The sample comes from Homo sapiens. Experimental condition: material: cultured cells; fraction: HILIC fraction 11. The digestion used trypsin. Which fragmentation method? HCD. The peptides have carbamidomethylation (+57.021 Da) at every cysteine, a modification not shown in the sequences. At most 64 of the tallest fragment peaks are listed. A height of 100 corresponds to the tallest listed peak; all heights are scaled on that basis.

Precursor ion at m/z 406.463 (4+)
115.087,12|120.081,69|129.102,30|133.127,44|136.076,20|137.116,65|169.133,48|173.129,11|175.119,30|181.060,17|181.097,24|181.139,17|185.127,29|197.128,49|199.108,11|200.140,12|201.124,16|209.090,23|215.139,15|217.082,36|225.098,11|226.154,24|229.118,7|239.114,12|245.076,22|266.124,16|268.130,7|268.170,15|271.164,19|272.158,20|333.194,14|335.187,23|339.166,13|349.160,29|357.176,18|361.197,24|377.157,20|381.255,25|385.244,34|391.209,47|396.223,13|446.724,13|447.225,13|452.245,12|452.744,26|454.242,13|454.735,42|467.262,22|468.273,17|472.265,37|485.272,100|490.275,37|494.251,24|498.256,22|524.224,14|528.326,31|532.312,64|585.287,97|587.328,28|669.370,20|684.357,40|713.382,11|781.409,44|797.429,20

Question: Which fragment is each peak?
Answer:
175.119 → y1 +R
361.197 → y2 +W
498.256 → y3 +H
585.287 → y4 +S
684.357 → y5 +V
781.409 → y6 +P
391.209 → y6++
226.154 → b2 +KP
485.272 → b5 +TSA
713.382 → b7 +LD
446.724 → y7-H2O++
396.223 → b4-H2O
199.108 → b4-NH3++
467.262 → b5-H2O
272.158 → internal SAL
357.176 → internal PTSA
447.225 → y7-H2O++ M+1

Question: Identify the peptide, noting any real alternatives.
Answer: {"KPTSALDEPVSHWR": 0.99}